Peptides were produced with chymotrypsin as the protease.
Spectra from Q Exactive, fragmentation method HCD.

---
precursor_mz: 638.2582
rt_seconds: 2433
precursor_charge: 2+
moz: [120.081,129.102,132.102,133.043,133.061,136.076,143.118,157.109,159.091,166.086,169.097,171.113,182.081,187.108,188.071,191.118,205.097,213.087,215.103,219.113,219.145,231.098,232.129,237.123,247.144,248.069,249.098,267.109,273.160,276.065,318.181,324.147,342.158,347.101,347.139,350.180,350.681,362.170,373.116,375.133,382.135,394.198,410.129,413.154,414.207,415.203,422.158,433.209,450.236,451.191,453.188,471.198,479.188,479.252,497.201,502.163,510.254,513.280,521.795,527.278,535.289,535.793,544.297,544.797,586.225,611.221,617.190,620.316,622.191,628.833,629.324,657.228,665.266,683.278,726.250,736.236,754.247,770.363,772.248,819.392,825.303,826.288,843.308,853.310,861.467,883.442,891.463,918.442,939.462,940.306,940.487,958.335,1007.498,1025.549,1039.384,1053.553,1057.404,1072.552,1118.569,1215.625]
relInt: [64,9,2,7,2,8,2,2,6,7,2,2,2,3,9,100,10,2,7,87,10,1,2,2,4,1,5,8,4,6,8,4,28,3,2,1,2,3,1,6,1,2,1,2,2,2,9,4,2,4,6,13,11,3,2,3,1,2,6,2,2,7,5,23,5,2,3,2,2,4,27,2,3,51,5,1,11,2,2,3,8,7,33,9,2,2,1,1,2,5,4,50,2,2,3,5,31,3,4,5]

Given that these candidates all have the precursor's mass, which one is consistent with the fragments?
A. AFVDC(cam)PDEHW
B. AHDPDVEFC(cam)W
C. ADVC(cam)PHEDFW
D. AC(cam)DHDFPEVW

AFVDC(cam)PDEHW, listed as A. The counts of b and y ions that match are 12 for A, 1 for B, 1 for C and 5 for D.

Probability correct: 99%
Fragment assignments: [(120.081, "imm. F"), (133.043, "imm. C(cam)"), (159.091, "imm. W"), (187.108, "internal VD-CO"), (191.118, "a2"), (205.097, "y1"), (213.087, "internal PD"), (215.103, "internal VD"), (219.113, "b2"), (247.144, "internal FV"), (248.069, "internal DC(cam)-CO"), (249.098, "internal EH-H2O"), (267.109, "internal EH"), (276.065, "internal DC(cam)"), (318.181, "b3"), (324.147, "y2-H2O"), (342.158, "y2"), (362.170, "internal FVD"), (373.116, "internal DC(cam)P"), (375.133, "internal VDC(cam)"), (382.135, "internal DEH"), (413.154, "y6-H2O(2+)"), (422.158, "y6(2+)"), (433.209, "b4"), (453.188, "y3-H2O"), (471.198, "y3"), (479.188, "internal PDEH"), (502.163, "internal C(cam)PDE"), (586.225, "y4"), (665.266, "y5-H2O"), (683.278, "y5"), (825.303, "y6-H2O"), (843.308, "y6"), (958.335, "y7"), (1039.384, "y8-H2O"), (1057.404, "y8")]